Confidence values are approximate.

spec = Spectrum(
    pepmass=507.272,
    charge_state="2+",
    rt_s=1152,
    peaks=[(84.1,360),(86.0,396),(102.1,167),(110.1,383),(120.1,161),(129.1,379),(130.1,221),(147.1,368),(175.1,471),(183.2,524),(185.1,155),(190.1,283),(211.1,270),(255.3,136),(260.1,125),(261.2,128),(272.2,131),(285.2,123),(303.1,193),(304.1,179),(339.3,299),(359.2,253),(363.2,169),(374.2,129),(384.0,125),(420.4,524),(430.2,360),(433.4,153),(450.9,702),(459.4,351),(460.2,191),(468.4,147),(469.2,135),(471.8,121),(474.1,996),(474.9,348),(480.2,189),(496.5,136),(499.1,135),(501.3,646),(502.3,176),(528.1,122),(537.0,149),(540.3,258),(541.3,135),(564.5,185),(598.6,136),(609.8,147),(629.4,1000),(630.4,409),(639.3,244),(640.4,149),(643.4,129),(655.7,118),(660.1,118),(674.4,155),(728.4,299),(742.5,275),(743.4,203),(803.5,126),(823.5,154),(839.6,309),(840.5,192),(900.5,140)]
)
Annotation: 359.2 [y3 +SPR], 430.2 [y4 +A], 501.3 [y5 +A], 629.4 [y6 +Q], 742.5 [y7 +L], 839.6 [y8 +P], 420.4 [y8++], 147.1 [a2], 175.1 [y1 or b2], 272.2 [b3 or y2], 86.0 [imm L/I], 502.3 [y5 iso1], 630.4 [y6 iso1], 840.5 [y8 iso1]
ID: SSPLQAASPR [very high]
Theoretical neutral mass: 1012.5302 Da
Explained intensity: 33%
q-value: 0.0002
Protein: Uncharacterized protein (TGME49_277710, S8ESZ0)
Residues: 301-310
Protein's organism: Toxoplasma gondii
Observed mass: 1012.529 Da
Order not shown by the fragments: S8-R10

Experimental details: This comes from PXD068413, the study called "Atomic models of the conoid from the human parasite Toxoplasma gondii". Source species: Toxoplasma gondii. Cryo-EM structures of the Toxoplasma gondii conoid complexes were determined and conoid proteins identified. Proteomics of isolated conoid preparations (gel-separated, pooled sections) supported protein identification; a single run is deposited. The digestion used trypsin. What were the spectra measured on? Orbitrap Eclipse. Fragment masses are of low resolution, good to about 0.5 m/z.